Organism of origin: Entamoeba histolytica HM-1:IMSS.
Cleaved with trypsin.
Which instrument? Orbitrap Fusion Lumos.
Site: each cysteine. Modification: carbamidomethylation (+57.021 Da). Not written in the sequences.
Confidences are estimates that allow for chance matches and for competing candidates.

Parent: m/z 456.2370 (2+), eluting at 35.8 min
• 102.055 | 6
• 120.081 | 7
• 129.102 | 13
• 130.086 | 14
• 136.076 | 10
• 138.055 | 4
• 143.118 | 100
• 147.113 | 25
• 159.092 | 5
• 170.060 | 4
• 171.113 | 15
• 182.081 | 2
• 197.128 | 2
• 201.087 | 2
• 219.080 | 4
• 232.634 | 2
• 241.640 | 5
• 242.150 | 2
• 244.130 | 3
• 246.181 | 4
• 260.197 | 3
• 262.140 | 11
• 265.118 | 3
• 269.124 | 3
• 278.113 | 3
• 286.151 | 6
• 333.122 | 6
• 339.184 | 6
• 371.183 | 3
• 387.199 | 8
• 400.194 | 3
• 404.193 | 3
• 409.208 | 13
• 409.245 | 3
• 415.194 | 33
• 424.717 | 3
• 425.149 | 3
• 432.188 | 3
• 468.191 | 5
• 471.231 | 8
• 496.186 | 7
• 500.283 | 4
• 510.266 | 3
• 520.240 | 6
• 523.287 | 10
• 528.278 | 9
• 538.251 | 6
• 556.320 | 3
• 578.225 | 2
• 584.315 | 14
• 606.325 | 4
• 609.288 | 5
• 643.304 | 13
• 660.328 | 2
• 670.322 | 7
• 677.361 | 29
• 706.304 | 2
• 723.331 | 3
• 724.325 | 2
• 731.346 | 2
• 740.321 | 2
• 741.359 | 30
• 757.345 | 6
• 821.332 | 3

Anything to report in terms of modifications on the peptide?
Yes, modified as follows: oxidation on M4.

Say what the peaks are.
147.113 y(1) | 246.181 y(2) | 409.245 y(3) | 523.287 y(4) | 670.322 y(5) | 741.359 y(6) | 371.183 y(6)++ | 171.113 b(2) | 242.150 b(3) | 129.102 y(1)-H2O | 130.086 y(1)-NH3 | 606.325 y(5)-CH4SO | 677.361 y(6)-CH4SO | 339.184 y(6)-CH4SO++ | 143.118 a(2) | 219.080 internal AM(ox) | 278.113 internal NY | 333.122 internal AM(ox)N | 425.149 internal M(ox)NY | 496.186 internal AM(ox)NY | 136.076 imm Y

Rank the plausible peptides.
GIAM(ox)NYVK (0.99)
Likely interfering peptide: REEIDNAEFDK/3 at m/z 455.88, with 262.140 y(2) | 286.151 b(2) | 409.208 y(3) | 415.194 b(3) | 528.278 b(4) | 538.251 y(4) | 609.288 y(5) | 643.304 b(5) | 723.331 y(6) | 757.345 b(6)